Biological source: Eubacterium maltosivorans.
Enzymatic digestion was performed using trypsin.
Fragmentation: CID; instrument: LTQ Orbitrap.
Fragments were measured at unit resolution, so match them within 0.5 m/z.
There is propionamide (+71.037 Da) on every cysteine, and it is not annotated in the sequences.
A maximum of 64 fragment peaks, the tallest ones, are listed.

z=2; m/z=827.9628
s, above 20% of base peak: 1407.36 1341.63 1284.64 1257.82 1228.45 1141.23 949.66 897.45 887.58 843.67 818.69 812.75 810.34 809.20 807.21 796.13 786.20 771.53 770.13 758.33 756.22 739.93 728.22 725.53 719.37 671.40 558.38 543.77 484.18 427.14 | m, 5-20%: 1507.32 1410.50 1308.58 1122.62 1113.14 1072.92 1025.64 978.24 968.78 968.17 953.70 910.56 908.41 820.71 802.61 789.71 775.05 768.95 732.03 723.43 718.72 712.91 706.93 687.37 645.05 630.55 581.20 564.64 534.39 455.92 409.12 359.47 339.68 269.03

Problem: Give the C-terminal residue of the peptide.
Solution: K, that is, lysine.

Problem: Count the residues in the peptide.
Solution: 16 residues in total.

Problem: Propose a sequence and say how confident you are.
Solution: TVIISDEPIGSPVVTK, 0.99

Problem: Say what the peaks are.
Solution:
897.45 → y9
671.40 → y13²⁺
758.33 → b7
1228.45 → y12
1341.63 → y13
1141.23 → y11
818.69 → precursor-H2O²⁺
728.22 → y14²⁺
427.14 → b4
687.37 → y7
1308.58 → b13
409.12 → b4-H2O

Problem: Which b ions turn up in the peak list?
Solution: b4, b7 and b13.

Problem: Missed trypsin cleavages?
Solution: Count: 0.